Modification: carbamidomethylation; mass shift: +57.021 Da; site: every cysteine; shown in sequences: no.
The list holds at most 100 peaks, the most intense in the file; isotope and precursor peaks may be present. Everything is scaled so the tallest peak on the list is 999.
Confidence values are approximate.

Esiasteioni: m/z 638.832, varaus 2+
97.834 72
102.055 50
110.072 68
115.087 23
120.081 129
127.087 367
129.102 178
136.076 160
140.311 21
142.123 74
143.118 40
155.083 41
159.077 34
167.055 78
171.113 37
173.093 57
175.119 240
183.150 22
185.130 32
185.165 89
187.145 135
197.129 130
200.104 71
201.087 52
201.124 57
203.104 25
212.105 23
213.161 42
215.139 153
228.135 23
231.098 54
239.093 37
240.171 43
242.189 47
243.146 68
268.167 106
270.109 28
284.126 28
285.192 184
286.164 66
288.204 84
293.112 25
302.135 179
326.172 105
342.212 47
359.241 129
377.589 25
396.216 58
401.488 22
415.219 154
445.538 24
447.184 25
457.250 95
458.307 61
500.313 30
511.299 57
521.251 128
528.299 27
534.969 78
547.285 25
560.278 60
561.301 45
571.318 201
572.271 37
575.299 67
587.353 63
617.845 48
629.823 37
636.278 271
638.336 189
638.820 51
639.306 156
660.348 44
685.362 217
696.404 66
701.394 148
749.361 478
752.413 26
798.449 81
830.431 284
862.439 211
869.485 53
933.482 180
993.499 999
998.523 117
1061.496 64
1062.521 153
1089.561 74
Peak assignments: y1 (175.119), y5 (521.251), y6 (636.278), y7 (749.361), y8 (862.439), y9 (933.482), y10 (1062.521), b2 (215.139), b4 (415.219), b5 (528.299), y5-CH4SO (457.250), y7-CH4SO (685.362), y8-CH4SO (798.449), y9-CH4SO (869.485), y10-CH4SO (998.523), b2-H2O (197.129), b3-H2O (326.172), a2 (187.145), precursor-H2O^2 (629.823), internal TEA-H2O (284.126), internal TEA (302.135), imm E (102.055)
Candidate: ITEALLDAM[Oxidation]AGR [high]
Modified residues: oxidation on M9
Molecular formula: C53H93N15O19S
Monoisotopic mass: 1275.6493 Da
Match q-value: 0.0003
Observed mass: 1275.649 Da
Residues whose order the peaks leave open: I1-T2, A8-G11

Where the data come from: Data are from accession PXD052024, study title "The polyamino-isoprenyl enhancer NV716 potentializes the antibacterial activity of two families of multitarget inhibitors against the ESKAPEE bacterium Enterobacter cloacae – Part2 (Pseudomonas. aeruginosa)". Sample species: Pseudomonas aeruginosa BWHPSA046. Sample details: strain: PAO1; material: total cell lysate; extract: streptavidin enrichment of desthiobiotin-clicked proteins. The digesting enzyme was trypsin. MS used: Q Exactive Plus. Fragment m/z values are singly charged equivalents where a charge could be assigned, and as recorded otherwise.